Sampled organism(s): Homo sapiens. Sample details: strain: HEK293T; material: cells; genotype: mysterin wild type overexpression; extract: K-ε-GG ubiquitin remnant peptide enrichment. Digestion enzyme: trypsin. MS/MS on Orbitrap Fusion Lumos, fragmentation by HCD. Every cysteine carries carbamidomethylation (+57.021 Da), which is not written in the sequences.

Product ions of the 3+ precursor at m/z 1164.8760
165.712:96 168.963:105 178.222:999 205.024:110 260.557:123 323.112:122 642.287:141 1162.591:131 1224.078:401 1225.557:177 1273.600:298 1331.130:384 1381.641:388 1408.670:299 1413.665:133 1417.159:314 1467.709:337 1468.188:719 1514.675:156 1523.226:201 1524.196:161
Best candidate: STNQQTATDVSTSSNIEESVNHMDGESLK[GG]LR
Match confidence: 0.90
PTMs: a diglycine remnant of ubiquitin on K29
Monoisotopic mass: 3491.6070 Da
Precursor mass error: -0.3 ppm
Share of listed intensity explained: 52%
Protein: MORC family CW-type zinc finger protein 3 (MORC3, Q14149)
Residues: 863-893
Organism: Homo sapiens
Marked peaks:
b6-H2O 642.287
y9 1162.591
y21++ 1224.078
y22++ 1273.600
y23++ 1331.130
y24++ 1381.641
y25-NH3++ 1408.670
y11 1413.665
y25++ 1417.159
y26++ 1467.709
y27-NH3++ 1523.226